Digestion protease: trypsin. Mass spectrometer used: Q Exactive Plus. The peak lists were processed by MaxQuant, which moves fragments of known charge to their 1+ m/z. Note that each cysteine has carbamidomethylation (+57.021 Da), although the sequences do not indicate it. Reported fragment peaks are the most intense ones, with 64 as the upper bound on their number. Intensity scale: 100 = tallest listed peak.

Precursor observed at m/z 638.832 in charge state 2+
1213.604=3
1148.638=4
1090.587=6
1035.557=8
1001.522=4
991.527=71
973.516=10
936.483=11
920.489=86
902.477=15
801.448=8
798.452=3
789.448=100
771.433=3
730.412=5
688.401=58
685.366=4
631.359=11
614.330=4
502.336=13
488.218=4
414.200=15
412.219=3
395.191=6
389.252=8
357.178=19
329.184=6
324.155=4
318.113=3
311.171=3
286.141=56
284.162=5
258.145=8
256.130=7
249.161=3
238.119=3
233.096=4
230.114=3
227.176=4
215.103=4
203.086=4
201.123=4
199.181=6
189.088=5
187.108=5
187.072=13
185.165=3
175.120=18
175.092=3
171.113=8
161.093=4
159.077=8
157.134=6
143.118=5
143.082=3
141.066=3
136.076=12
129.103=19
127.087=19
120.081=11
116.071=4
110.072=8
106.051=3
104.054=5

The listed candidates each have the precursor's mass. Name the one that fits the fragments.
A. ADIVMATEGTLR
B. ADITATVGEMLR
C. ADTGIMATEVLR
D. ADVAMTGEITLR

D, sequence ADVAMTGEITLR. How many b and y ions does each candidate match? 4 for A, 3 for B, 4 for C and 12 for D.

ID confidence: 0.99
Peak assignments:
789.45 y7
920.49 y8
991.53 y9
688.40 y6
286.14 b3
357.18 b4
175.12 y1
902.48 y8-18
502.34 y4
187.07 b2
973.52 y9-18
171.11 internal VA
159.08 a2
258.15 a3
389.25 y3
329.18 a4
1090.59 y10
187.11 internal DV-28
104.05 M immonium
143.12 internal VA-28
203.09 internal AM
215.10 internal DV
488.22 b5
233.10 internal MT
771.43 y7-18
175.09 internal AM-28